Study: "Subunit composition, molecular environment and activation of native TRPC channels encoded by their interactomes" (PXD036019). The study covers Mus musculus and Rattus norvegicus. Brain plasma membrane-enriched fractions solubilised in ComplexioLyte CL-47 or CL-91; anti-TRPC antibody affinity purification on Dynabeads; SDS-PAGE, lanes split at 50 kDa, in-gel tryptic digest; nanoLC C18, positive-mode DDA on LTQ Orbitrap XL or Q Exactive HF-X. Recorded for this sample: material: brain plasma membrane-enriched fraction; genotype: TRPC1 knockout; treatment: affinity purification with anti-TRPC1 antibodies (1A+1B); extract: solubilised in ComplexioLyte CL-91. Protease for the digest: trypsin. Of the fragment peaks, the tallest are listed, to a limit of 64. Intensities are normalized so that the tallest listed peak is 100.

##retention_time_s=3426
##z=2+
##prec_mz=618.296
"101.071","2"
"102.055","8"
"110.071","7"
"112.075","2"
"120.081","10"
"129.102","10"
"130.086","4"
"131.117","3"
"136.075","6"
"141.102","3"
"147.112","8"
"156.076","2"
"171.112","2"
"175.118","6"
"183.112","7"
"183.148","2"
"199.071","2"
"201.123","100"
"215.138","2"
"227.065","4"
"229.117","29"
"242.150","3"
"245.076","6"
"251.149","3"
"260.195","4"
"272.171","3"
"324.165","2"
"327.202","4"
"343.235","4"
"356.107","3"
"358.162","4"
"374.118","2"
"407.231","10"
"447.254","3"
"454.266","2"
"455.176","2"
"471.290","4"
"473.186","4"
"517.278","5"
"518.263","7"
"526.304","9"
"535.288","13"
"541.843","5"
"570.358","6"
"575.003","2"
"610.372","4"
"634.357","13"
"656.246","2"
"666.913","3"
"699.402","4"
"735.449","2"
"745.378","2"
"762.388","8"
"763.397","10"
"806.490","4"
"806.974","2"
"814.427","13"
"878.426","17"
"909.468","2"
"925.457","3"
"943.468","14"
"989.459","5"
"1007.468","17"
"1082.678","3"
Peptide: DLEDEVQM[+15.9949]LK, 99%
Mods: oxidation on M8
Calculated monoisotopic mass: 1234.5751 Da
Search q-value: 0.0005
Source protein: ERC protein 2 (Erc2, Q6PH08)
Position in protein: 396-405
Stretches of unproven order: D1-L2
Fragment matches: 101.071 is imm(Q), 102.055 is imm(E), 129.102 is y1-H2O, 130.086 is y1-NH3, 147.112 is y1, 201.123 is a2, 227.065 is int ED-H2O, 229.117 is b2, 245.076 is int ED, 260.195 is y2, 343.235 is y3-CH4SO, 356.107 is int EDE-H2O, 358.162 is b3, 374.118 is int EDE, 407.231 is y3, 455.176 is b4-H2O, 471.290 is y4-CH4SO, 473.186 is b4, 517.278 is y4-H2O, 518.263 is y4-NH3, 535.288 is y4, 570.358 is y5-CH4SO, 634.357 is y5, 699.402 is y6-CH4SO, 763.397 is y6, 814.427 is y7-CH4SO, 878.426 is y7, 943.468 is y8-CH4SO, 989.459 is y8-H2O, 1007.468 is y8